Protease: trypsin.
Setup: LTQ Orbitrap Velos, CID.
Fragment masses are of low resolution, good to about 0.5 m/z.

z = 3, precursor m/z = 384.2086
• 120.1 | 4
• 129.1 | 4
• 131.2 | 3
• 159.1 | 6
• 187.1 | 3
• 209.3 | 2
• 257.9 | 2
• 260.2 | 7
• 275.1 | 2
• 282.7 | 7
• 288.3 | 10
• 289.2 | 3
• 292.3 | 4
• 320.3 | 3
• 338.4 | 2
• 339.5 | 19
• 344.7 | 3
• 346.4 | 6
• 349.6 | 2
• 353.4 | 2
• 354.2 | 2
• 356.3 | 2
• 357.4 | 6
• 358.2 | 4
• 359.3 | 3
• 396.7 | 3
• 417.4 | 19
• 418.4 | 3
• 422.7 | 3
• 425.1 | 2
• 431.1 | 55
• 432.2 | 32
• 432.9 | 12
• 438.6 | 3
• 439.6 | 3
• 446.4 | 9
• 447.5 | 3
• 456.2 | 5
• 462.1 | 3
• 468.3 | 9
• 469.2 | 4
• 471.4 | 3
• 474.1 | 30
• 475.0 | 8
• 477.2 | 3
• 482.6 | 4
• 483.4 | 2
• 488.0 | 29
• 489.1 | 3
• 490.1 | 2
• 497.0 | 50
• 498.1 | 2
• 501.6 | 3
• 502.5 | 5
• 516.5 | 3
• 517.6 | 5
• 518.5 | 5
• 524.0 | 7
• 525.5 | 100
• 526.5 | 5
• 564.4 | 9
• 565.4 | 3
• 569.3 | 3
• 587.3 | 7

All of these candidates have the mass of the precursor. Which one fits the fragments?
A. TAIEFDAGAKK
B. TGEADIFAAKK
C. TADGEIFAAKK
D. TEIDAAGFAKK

B
The b and y ions that match come to 7 for A, 17 for B, 15 for C and 4 for D.

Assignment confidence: almost certain
Fragment ions: 120.1 is imm(F), 159.1 is b2, 288.3 is b3, 339.5 is y6^2+, 417.4 is y4, 418.4 is y4 M+1, 474.1 is b5, 475.0 is b5 M+1, 488.0 is y9-18^2+, 497.0 is y9^2+, 525.5 is y10^2+, 564.4 is y5, 565.4 is y5 M+1, 587.3 is b6